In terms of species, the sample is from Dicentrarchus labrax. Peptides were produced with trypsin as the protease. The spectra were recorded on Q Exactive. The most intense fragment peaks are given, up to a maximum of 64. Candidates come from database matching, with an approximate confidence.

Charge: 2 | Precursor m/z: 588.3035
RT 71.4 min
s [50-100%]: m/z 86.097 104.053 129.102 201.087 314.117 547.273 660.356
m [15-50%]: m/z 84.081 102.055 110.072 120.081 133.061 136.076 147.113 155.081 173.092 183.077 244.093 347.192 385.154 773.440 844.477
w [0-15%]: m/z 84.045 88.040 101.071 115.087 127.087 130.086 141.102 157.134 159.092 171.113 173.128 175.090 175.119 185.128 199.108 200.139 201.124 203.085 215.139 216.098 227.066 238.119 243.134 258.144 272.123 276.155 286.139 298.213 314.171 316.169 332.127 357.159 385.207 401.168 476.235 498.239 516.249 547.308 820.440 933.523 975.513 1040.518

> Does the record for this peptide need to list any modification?
None.

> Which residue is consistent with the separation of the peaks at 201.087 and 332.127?
Observed difference: 131.040. Matching residue: methionine (M). Residue mass: 131.040.

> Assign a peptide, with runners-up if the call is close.
EAMALIAEAEK
Chance of being right: 0.99

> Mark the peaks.
84.045 immonium E-H2O
84.081 immonium K-NH3
86.097 immonium L/I
102.055 a_1
104.053 immonium M
129.102 y_1-H2O
130.086 y_1-NH3
147.113 y_1
157.134 internal AL-CO
173.092 a_2
175.090 internal AM-CO
183.077 b_2-H2O
185.128 internal AL
201.087 b_2
203.085 internal AM
258.144 y_2-H2O
272.123 internal AEA
276.155 y_2
298.213 internal ALI
314.117 b_3-H2O
314.171 internal IAE
316.169 internal MAL
332.127 b_3
347.192 y_3
385.154 b_4-H2O
385.207 internal IAEA
401.168 internal AEAE
476.235 y_4
498.239 b_5-H2O
516.249 b_5
547.273 y_5
660.356 y_6
773.440 y_7
844.477 y_8
975.513 y_9

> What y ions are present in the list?
y1, y2, y3, y4, y5, y6, y7, y8 and y9.

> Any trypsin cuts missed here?
None were missed.